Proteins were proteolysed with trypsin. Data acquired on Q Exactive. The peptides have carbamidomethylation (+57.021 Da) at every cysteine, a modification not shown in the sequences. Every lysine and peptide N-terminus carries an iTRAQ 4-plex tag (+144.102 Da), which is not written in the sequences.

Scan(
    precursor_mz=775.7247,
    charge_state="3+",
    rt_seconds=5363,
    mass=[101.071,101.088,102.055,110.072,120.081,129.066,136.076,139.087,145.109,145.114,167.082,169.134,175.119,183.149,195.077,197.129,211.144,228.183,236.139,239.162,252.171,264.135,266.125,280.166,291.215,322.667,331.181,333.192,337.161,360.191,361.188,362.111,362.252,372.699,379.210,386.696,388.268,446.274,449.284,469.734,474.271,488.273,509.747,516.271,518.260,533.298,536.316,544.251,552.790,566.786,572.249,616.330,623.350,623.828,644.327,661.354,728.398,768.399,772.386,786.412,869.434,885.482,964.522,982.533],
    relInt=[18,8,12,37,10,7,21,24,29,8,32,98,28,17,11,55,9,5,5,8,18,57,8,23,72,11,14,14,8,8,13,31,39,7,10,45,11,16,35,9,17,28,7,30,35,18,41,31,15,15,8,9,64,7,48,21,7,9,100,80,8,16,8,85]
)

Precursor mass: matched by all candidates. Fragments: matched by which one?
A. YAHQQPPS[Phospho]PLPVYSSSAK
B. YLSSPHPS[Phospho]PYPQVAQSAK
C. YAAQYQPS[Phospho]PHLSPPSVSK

Which one? A, YAHQQPPS[Phospho]PLPVYSSSAK.

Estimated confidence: secure, 99%
Peaks accounted for:
ion	m/z
b5	772.386
int PV-CO	169.134
y8	982.533
y6	786.412
y1	291.215
y5	623.350
int PV	197.129
b4	644.327
b5^2+	386.696
y4	536.316
y2	362.252
immonium H	110.072
b8-H3PO4^2+	518.260
y3	449.284
int PPS[Phospho]	362.111
b3	516.271
cleaved tag	145.109
a3	488.273
immonium Y	136.076
immonium Q	101.071
int PL-CO	183.149
y7	885.482
b9-H3PO4^2+	566.786
b4^2+	322.667
b2	379.210
int PL	211.144
a4	616.330
y6-H2O	768.399
int HQ	266.125
int PVY	360.191
int AHQ	337.161
y8-H2O	964.522
b6	869.434
int PPS[Phospho]PL	572.249
y13-H3PO4^2+	728.398